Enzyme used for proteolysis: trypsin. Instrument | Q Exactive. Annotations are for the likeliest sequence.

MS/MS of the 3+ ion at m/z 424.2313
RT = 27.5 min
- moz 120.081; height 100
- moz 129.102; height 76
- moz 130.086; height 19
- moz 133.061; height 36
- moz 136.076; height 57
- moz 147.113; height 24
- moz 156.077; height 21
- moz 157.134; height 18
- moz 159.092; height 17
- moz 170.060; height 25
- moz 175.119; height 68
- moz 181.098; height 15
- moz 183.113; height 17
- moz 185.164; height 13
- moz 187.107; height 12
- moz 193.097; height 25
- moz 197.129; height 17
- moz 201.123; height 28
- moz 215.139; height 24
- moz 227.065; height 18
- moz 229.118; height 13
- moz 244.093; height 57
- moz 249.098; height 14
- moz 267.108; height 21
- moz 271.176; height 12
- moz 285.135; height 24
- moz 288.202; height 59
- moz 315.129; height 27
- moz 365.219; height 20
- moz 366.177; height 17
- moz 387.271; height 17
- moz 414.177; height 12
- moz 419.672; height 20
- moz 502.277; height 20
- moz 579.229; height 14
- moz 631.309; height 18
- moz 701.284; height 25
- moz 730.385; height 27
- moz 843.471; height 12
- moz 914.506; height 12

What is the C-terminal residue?
That is lysine (K).

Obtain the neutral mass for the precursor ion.
Result 1269.672 Da; calc: (m/z − 1.00728) × 3.

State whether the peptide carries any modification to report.
None to report.

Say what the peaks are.
y1 at 147.113, y3 at 365.219, y3++ at 183.113, y4 at 502.277, y6 at 730.385, y7 at 843.471, y8 at 914.506, b2 at 229.118, y1-H2O at 129.102, y1-NH3 at 130.086, a2 at 201.123, int DQA at 315.129, int VEH at 366.177, int EHF at 414.177, immonium F at 120.081

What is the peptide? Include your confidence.
IDQALVEHFAK
Confidence: 99%
Also possible: nothing close

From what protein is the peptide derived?
Heat shock protein 70 (CC77DRAFT_1041439, A0A177DHZ7, Alternaria alternata), residues 235 to 245; the same sequence is also encoded elsewhere (other genes: 1).

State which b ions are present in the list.
b2.